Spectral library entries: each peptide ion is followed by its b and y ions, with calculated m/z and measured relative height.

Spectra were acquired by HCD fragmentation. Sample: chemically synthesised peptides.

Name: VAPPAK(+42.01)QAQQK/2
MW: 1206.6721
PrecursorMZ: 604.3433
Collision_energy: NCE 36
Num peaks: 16
147.113 8 y1
171.113 6 b2
275.171 5 y2
386.719 1 y6^2
403.230 2 y3
422.238 1 y7^2
436.255 8 b5
467.261 4 b9^2
470.764 44 y8^2
474.267 6 y4
519.291 100 y9^2
602.326 6 y5
772.431 8 y6
843.468 12 y7
940.521 35 y8
1037.574 12 y9

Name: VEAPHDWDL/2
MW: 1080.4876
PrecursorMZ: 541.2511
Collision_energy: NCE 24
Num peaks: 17
132.102 18 y1
229.118 80 b2
247.129 12 y2
300.155 11 b3
418.190 2 b7^2
427.196 6 y7^2
433.208 2 y3
475.704 23 b8^2
491.717 4 y8^2
534.267 3 b5
649.294 6 b6
685.294 18 y5
782.347 32 y6
835.373 16 b7
853.384 100 y7
950.400 34 b8
982.427 30 y8

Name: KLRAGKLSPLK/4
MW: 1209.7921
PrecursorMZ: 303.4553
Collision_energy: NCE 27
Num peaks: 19
147.113 68 y1
179.128 45 y3^2
222.644 7 y4^2
229.158 10 y6^3
242.186 9 b2
260.197 58 y2
263.677 14 b5^2
317.875 4 b9^3
323.878 6 y9^3
327.724 10 b6^2
355.569 20 b10^3
357.250 100 y3
361.573 69 y10^3
407.263 2 y8^2
427.782 8 b8^2
444.282 57 y4
526.346 95 b5
557.366 8 y5
654.441 6 b6

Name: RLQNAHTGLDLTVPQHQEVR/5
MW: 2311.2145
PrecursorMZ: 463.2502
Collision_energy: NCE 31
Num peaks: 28
175.119 8 y1
274.187 14 y2
298.491 11 y7^3
334.677 10 y5^2
360.699 6 b6^2
398.251 2 b3
398.707 2 y6^2
403.230 6 y3
411.222 9 b7^2
439.733 17 b8^2
440.905 2 b12^3
441.233 1 y11^3
447.233 85 y7^2
496.275 11 b9^2
496.767 18 y8^2
512.294 3 b4
531.289 15 y4
547.291 2 y9^2
553.789 100 b10^2
583.331 11 b5
610.331 13 b11^2
660.855 5 b12^2
661.347 3 y11^2
668.347 34 y5
720.390 10 b6
796.406 7 y6
821.438 2 b7
893.459 9 y7